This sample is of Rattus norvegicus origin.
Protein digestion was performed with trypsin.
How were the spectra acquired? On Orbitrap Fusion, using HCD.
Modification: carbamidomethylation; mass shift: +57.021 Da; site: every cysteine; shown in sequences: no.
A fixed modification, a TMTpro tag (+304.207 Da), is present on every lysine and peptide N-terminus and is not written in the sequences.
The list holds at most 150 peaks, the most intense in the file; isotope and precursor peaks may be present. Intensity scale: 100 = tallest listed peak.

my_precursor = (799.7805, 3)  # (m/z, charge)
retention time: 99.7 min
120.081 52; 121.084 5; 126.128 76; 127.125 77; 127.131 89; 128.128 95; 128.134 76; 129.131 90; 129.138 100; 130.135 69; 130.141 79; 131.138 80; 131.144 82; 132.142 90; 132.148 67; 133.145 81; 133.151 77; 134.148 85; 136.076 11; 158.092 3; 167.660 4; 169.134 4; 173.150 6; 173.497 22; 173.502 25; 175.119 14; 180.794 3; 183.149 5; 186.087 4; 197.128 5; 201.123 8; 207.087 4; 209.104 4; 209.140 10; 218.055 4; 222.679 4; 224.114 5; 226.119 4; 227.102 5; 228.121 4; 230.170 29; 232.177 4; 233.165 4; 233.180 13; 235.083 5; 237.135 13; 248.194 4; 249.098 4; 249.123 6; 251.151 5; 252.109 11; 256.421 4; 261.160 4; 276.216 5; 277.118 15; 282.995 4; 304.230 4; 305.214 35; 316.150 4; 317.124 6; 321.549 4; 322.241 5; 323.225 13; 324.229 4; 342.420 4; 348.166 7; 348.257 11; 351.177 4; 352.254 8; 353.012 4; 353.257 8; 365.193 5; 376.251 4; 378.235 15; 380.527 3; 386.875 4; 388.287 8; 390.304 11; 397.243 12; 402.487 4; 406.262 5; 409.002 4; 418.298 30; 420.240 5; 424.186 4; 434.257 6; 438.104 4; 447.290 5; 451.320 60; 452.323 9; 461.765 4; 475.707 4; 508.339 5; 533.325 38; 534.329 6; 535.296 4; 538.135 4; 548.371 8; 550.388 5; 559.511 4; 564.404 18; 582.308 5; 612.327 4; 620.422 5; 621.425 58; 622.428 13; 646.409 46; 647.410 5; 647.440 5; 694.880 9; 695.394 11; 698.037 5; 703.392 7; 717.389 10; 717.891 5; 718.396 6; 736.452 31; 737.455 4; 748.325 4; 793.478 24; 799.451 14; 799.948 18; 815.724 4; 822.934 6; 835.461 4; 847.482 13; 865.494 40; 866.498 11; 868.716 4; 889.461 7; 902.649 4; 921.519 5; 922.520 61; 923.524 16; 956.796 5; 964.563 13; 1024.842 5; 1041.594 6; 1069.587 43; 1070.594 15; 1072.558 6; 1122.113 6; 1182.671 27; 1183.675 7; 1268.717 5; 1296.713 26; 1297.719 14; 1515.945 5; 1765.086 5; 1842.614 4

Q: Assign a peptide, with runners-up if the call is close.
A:
1. LDIFEFLNHVEDGLK (prob. 0.99)

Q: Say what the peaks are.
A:
- y_1, 451.320
- y_2, 564.404
- y_3, 621.425
- y_4, 736.452
- y_5, 865.494
- y_6, 964.563
- b_1, 418.298
- b_2, 533.325
- b_3, 646.409
- b_4, 793.478
- b_5, 922.520
- b_6, 1069.587
- b_7, 1182.671
- b_8, 1296.713
- b_9^2, 717.389
- y_5-18, 847.482
- b_11-17^2, 822.934
- a_1, 390.304
- a_6, 1041.594
- a_8, 1268.717
- internal HV-28, 209.140
- internal NH-28, 224.114
- internal IF-28, 233.165
- internal HV, 237.135
- internal FE-28, 249.123
- internal NH, 252.109
- internal IF, 261.160
- internal FE, 277.118
- internal NHV, 351.177
- internal LNH, 365.193
- internal FEF, 424.186
- imm F, 120.081
- cleaved tag, 305.214
- reporter ion, 126.128
- reporter ion, 127.125
- reporter ion, 127.131
- reporter ion, 128.128
- reporter ion, 128.134
- reporter ion, 129.131
- reporter ion, 129.138
- reporter ion, 130.135
- reporter ion, 130.141
- reporter ion, 131.138
- reporter ion, 131.144
- reporter ion, 132.142
- reporter ion, 132.148
- reporter ion, 133.145
- reporter ion, 133.151
- reporter ion, 134.148
- imm F+i, 121.084
- y_1+i, 452.323
- b_2+i, 534.329
- y_3+i, 622.428
- b_3+i, 647.410
- b_9^2+i, 717.891
- b_9^2+2i, 718.396
- y_4+i, 737.455
- y_5+i, 866.498
- b_5+i, 923.524
- b_6+i, 1070.594
- b_7+i, 1183.675
- b_8+i, 1297.719

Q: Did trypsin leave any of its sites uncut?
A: There are none.

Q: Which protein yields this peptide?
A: Cullin-associated NEDD8-dissociated protein 1 (Cand1, P97536), residues 1100 to 1114.

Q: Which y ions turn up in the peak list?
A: y1, y2, y3, y4, y5 and y6.

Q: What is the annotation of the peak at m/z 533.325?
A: Peak m/z 533.325 -> b_2: the first 2 residues (LD), charge 1+.